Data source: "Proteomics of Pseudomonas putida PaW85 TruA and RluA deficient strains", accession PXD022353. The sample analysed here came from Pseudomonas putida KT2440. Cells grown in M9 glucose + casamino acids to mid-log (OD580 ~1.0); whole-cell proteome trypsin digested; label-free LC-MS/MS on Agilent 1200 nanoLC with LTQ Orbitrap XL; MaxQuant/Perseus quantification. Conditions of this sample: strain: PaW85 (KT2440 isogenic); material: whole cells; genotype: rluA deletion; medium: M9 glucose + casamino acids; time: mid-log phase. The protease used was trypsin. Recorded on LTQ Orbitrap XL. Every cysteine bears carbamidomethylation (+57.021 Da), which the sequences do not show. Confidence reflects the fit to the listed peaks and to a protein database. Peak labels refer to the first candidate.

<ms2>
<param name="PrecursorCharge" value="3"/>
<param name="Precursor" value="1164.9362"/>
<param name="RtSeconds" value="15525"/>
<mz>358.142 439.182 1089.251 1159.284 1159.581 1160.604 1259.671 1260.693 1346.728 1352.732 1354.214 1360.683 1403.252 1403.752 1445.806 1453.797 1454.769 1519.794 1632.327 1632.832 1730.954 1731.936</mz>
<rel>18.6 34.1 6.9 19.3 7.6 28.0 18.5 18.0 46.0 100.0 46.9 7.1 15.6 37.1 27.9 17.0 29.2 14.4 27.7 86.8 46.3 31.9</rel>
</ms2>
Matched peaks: 1346.728 -> y12, 1445.806 -> y13, 1730.954 -> y16, 1352.732 -> y25(2+), 1403.252 -> y26(2+), 1453.797 -> y27(2+), 1632.327 -> y30(2+), 439.182 -> b4-17, 1159.284 -> parent-17(3+), 358.142 -> internal PEM, 1403.752 -> y26(2+) iso1, 1632.832 -> y30(2+) iso1
Assignment: QTPEMTTPEIIDIGHVGEVVGVNTELLNM[+15.9949]LVK
Conf.: tentative
Also possible: QTPEMTTPEIIDIGHVGEVVSVNTDLLNMLVK, speculative
Another sequence also explains some of the peaks.
Observed mass: 3491.787 Da